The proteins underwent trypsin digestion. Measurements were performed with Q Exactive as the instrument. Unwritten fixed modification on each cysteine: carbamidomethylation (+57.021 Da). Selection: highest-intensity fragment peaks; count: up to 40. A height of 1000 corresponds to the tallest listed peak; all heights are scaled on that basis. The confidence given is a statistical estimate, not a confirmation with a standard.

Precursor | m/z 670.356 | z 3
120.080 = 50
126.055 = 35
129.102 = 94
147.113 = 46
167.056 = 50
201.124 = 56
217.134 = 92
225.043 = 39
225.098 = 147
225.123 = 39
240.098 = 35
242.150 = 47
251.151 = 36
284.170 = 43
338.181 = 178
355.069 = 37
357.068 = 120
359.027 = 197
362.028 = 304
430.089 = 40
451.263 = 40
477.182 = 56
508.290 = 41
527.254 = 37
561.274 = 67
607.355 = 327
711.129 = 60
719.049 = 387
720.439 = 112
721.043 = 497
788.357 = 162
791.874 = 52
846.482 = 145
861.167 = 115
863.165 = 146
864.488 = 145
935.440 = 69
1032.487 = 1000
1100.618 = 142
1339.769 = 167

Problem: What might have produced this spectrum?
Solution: SHIIGVISGIPFNFNEHK, 99%

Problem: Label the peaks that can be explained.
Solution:
ion	m/z
F immonium	120.08
y1-H2O	129.10
y1	147.11
internal-IS	201.12
b4-H2O++	217.13
b2	225.10
internal-HI	251.15
y2	284.17
b3	338.18
b4	451.26
b5	508.29
y4	527.25
b6	607.36
b7	720.44
y6	788.36
b9-H2O	846.48
b9	864.49
y7	935.44
y8	1032.49

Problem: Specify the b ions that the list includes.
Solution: b2, b3, b4, b5, b6, b7 and b9.

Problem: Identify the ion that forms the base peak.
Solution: m/z 1032.487: y8, the last 8 residues (PFNFNEHK), charge 1+.

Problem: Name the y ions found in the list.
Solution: y1, y2, y4, y6, y7 and y8.